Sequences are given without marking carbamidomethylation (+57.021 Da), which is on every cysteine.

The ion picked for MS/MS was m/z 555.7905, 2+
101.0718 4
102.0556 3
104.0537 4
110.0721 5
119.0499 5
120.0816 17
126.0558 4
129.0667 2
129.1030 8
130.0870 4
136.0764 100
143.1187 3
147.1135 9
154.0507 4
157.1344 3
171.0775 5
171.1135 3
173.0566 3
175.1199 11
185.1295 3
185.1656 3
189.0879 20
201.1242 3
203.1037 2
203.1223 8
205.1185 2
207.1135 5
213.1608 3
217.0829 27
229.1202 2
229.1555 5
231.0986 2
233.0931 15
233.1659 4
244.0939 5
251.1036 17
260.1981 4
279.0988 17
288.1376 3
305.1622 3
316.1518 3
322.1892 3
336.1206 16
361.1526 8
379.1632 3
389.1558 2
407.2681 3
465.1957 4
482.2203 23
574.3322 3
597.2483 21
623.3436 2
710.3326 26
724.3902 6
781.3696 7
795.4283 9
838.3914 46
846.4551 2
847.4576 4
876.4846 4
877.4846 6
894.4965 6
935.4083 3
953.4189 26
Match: SEVATTDFLK (high)
Mods: none | Elemental formula: C49H79N11O18 | Mass error: +5.4 ppm | Share of listed intensity explained: 22% | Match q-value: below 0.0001 | Source protein: Altered inheritance of mitochondria protein 9, mitochondrial (AIM9, Q5A922) | Species: Candida albicans | Measured neutral mass: 1109.566 Da | Residues the ladder does not order: S1-E2, T6-D7
Annotation:
imm E	102.0556
imm F	120.0816
y1-H2O	129.1030
y1-NH3	130.0870
y1	147.1135
a2	189.0879
b2	217.0829
y2	260.1981
b3	316.1518
y3	407.2681
y5	623.3436
y6	724.3902
y7	795.4283
y8-H2O	876.4846
y8	894.4965

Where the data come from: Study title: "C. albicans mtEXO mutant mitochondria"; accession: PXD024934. Source species: Candida albicans. The sample: material: isolated mitochondria; extract: FASP trypsin digest. Digestion was done with trypsin. Fragment spectra were generated by HCD and measured on LTQ Orbitrap Elite.